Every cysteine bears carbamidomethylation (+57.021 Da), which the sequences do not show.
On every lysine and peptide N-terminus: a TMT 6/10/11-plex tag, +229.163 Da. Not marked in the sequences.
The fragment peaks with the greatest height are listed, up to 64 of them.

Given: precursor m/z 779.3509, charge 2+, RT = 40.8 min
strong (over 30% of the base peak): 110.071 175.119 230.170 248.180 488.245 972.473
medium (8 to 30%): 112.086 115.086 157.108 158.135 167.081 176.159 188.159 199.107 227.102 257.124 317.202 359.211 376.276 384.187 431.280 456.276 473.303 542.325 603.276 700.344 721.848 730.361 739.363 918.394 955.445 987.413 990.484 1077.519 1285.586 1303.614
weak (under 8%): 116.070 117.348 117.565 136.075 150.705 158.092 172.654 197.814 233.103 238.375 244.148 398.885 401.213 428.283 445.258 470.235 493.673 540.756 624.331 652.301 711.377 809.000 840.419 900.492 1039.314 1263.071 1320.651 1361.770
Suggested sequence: SRS[+79.9663]WEDSPER
Probability: 99%
Molecular formula: C59[13C]4H98N18[15N]O25P; Monoisotopic mass: 1556.6823 Da; Mass error: +3.1 ppm; Intensity explained: 47%; Bonds covered: 7 of 9; Neutral mass: 1556.687 Da
Fragment annotation: {"175.119": "y1 +R", "401.213": "y3 +PE", "488.245": "y4 +S", "603.276": "y5 +D", "918.394": "y7 +WE", "317.202": "b1 +S", "473.303": "b2 +R", "157.108": "y1-18", "158.092": "y1-17", "384.187": "y3-17", "470.235": "y4-18", "987.413": "y8-98", "456.276": "b2-17", "542.325": "b3-98", "972.473": "b6-98", "730.361": "precursor-98^2", "112.086": "immonium R-17", "230.170": "cleaved tag"}

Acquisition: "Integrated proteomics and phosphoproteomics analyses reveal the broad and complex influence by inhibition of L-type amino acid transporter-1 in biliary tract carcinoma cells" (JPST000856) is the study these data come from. The biological source of the sample is Homo sapiens. Recorded for this sample: strain: KKU-100; material: biliary tract cancer cells; extract: IMAC phosphopeptide enrichment. Protease for the digest: trypsin. Note that the instrument was Q Exactive.